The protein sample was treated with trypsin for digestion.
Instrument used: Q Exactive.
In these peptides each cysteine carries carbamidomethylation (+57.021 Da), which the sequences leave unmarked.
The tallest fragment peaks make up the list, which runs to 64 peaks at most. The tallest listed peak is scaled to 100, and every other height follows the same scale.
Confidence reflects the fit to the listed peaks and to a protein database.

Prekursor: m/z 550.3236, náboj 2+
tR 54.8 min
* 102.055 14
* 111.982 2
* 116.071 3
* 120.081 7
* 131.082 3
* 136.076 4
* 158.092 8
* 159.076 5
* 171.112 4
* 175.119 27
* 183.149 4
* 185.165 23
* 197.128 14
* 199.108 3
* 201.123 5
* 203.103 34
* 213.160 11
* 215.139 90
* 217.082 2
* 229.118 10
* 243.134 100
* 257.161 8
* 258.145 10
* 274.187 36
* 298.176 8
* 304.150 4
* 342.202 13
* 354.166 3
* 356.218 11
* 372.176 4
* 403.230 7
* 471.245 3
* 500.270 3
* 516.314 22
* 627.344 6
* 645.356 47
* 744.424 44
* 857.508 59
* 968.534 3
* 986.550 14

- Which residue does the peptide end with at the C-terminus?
  That is arginine (R).

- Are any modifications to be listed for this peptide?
  No, none to report.

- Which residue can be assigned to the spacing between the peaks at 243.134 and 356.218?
  A difference of 113.084 is observed; it matches leucine or isoleucine (L/I), residue mass 113.084.

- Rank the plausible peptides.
  LELVELEVR, 0.99

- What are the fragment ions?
  y_1 175.119, y_2 274.187, y_3 403.230, y_4 516.314, y_5 645.356, y_6 744.424, y_7 857.508, y_8 986.550, b_2 243.134, b_3 356.218, y_1-NH3 158.092, y_2-NH3 257.161, y_5-H2O 627.344, y_8-H2O 968.534, a_2 215.139, internal LV-CO 185.165, internal VE-CO 201.123, internal LV 213.160, internal VE 229.118, internal ELV 342.202, internal ELE-H2O 354.166, internal ELE 372.176, internal ELVE 471.245, immonium E 102.055